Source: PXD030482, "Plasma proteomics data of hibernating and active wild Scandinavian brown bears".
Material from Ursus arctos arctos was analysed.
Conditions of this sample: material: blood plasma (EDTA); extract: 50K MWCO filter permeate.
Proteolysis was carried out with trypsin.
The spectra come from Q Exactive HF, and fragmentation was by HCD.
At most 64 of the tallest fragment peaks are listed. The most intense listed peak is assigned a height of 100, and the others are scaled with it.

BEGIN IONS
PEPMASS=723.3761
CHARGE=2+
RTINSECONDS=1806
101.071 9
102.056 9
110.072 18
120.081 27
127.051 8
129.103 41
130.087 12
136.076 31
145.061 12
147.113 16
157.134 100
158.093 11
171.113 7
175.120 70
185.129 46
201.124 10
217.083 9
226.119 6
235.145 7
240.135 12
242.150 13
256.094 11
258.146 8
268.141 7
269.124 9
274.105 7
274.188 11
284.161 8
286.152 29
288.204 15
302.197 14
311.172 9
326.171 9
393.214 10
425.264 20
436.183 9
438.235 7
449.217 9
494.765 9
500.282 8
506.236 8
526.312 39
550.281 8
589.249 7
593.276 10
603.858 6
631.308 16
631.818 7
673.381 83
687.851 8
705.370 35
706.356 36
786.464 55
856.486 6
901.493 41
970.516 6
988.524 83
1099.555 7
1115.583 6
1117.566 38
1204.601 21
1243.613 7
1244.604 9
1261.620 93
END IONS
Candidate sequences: {"ALGSESDIFTHLR": "99%"}
Chemical formula: C63H100N18O21; Calculated mass: 1444.7310 Da; Error: +4.6 ppm; Share of listed intensity explained: 71%; Cleavages seen: 12 of 12; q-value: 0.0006; Order not shown by the fragments: none
Identified fragments:
a2	157.134
y11	1261.620
y8	988.524
y5	673.381
y1	175.120
y6	786.464
b2	185.129
y7	901.493
y4	526.312
y9	1117.566
imm F	120.081
y10	1204.601
y3	425.264
imm H	110.072
y11^2	631.308
y2	288.204
b3	242.150
internal-GS	145.061
internal-LGS-H2O	240.135
internal-GSE-H2O	256.094
y1-NH3	158.093
imm E	102.056
y11-NH3	1244.604
y8^2	494.765
b4-H2O	311.172
internal-SE	217.083
internal-GS-H2O	127.051
y12^2	687.851
y9-H2O^2	550.281
internal-LGS	258.146
internal-LG	171.113
y11-H2O	1243.613
y9-H2O	1099.555
internal-GSE	274.105
y8-H2O	970.516